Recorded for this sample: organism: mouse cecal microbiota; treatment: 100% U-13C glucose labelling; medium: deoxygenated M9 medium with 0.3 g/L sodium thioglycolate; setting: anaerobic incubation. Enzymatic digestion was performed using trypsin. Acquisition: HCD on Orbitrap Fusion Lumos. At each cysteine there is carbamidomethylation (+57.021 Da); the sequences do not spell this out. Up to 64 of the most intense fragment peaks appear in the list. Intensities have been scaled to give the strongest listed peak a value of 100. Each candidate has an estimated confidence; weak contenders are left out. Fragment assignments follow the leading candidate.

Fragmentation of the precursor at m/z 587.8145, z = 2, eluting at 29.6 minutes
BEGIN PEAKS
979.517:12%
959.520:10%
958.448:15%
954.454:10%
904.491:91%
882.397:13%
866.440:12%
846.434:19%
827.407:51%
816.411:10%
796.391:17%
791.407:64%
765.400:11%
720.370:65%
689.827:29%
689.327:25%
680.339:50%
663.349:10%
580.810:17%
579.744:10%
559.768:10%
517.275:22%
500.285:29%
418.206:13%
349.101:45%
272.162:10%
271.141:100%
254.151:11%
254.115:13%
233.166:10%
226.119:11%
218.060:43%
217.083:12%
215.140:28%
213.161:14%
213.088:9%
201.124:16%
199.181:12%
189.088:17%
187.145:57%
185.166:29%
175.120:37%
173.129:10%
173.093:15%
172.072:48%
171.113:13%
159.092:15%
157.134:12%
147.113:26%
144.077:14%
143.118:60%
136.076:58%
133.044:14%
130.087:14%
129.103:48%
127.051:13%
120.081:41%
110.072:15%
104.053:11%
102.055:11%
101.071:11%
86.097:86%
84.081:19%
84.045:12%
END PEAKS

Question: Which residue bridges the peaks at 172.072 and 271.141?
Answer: The match is valine (V): gap 99.069, residue mass 99.068.

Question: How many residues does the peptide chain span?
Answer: 11 residues long.

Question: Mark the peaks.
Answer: 175.120: y1 | 500.285: y4 | 663.349: y5 | 720.370: y6 | 791.407: y7 | 904.491: y8 | 172.072: b2 | 271.141: b3 | 254.115: b3-17 | 144.077: a2 | 84.045: imm E-18 | 86.097: imm L/I | 102.055: imm E | 136.076: imm Y

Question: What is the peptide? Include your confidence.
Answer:
1. NGVLAGYPVER (99%)

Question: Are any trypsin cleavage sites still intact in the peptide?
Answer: No.

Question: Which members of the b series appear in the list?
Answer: b2 and b3.